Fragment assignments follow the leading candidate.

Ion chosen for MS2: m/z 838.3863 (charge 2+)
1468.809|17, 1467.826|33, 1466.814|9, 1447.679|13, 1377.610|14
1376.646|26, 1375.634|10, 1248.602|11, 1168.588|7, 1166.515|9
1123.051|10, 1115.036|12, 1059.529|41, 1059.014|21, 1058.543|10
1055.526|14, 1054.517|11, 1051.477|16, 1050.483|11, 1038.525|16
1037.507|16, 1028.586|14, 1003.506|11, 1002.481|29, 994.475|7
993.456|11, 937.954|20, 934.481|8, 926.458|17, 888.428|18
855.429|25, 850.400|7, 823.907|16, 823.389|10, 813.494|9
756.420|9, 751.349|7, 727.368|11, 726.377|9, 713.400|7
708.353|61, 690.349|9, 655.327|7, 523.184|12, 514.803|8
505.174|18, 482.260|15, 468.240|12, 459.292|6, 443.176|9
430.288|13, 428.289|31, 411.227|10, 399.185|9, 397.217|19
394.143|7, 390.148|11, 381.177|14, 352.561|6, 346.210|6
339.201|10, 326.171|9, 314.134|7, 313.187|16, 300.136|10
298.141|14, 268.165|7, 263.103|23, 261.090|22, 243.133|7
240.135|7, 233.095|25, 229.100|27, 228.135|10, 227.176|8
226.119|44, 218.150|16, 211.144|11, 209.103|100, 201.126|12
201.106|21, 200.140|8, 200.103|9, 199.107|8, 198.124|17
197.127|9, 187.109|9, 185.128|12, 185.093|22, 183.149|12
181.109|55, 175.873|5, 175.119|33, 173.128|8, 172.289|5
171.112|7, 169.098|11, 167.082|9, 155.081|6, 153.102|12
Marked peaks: y3 at 411.227; y4 at 482.260; y6 at 708.353; y7 at 855.429; y8 at 926.458; y9 at 1054.517; b2 at 261.090; b4 at 523.184; y6-H2O at 690.349; b3-H2O at 390.148; b4-H2O at 505.174; a2 at 233.095; y9 13C at 1055.526
Best match: EMFDVQAFPEATYK (99%)
PTMs: none
Molecular formula: C77H110N16O24S
Monoisotopic mass: 1674.7600 Da
Backbone bonds with an ion: 8 of 13
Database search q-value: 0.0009
Protein match: Polyprenyl-pyrophosphate binding protein (yceI, Q1LJ50)
Species: Cupriavidus metallidurans
Order not fixed by the main ion series: E1-M2, F3-D4, P9-E10, T12-K14

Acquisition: The analysed material came from Cupriavidus metallidurans CH34. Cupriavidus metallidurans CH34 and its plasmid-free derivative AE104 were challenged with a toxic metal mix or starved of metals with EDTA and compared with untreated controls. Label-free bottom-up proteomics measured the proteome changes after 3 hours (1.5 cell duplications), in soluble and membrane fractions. Recorded for this sample: medium: Tris-buffered mineral salt medium with sodium gluconate. Cleaved with trypsin. Acquired on Orbitrap Exploris 480 with HCD.